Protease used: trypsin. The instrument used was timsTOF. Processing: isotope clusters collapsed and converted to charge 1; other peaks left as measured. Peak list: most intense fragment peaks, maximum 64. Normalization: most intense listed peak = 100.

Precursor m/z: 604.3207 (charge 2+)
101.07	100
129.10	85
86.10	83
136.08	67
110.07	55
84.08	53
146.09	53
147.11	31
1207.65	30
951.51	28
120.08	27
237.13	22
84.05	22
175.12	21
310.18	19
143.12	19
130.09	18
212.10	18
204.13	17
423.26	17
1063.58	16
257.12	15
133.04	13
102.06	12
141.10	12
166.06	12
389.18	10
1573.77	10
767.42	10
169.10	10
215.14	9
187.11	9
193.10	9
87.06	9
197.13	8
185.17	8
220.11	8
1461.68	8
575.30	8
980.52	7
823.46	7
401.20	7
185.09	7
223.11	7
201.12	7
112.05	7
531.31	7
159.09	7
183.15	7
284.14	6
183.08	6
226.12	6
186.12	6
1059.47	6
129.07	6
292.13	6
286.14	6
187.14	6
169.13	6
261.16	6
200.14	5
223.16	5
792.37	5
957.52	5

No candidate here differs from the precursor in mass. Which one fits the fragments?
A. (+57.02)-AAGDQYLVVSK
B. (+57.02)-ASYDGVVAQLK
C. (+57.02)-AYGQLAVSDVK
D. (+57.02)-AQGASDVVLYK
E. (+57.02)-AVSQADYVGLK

Answer: D ((+57.02)-AQGASDVVLYK). For the b and y ions, the match counts are 4 for A, 2 for B, 3 for C, 7 for D and 2 for E.

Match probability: 0.85
Peak identities: 84.05 [imm(Q-NH3)]; 84.08 [imm(K-NH3)]; 86.10 [imm(L/I)]; 101.07 [a1]; 129.07 [b1]; 129.10 [y1-H2O]; 130.09 [y1-NH3]; 136.08 [imm(Y)]; 147.11 [y1]; 257.12 [b2]; 310.18 [y2]; 401.20 [SDVV internal]; 423.26 [y3]; 823.46 [y7]; 951.51 [y9]